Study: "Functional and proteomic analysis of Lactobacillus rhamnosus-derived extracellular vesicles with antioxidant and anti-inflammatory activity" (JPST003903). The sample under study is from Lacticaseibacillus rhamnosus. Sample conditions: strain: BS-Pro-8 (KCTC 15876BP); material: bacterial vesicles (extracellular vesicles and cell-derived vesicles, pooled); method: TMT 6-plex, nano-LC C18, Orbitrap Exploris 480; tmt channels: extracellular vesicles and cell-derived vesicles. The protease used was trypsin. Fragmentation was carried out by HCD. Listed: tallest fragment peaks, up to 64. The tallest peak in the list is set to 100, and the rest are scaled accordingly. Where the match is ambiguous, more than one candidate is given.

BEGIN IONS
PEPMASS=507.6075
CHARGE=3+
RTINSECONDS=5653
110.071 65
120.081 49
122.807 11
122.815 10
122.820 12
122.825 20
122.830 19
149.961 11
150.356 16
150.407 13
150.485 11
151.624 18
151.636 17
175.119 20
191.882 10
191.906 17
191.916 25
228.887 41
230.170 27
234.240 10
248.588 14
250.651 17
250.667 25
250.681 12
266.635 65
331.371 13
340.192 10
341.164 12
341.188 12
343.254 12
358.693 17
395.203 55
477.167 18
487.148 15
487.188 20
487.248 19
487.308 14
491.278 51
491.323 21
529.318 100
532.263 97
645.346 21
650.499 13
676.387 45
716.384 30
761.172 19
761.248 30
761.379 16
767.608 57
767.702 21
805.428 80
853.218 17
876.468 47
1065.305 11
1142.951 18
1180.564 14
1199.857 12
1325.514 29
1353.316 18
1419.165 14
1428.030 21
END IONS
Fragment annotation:
110.07,immonium H
120.08,immonium F
175.12,y1
230.17,tag ion
266.64,y4²⁺
343.25,b1
358.69,y6²⁺
395.20,y3
529.32,b3
532.26,y4
645.35,y5
676.39,b4
716.38,y6
805.43,b5
876.47,b6
Top candidate: (+229.16)-LADFEAIHGYR (confidence 99%)
Chemical formula: C67[13C]4H106N17[15N]O19
Calculated monoisotopic mass: 1519.7986 Da
Mass error: +1.3 ppm
Intensity explained: 46%
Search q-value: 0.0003
Protein match: exopolyphosphatase (ppx, A0A171J5Z1)
Protein positions: 223-233
Precursor neutral mass: 1519.801 Da
Residues the ladder does not order: A2-D3, G9-Y10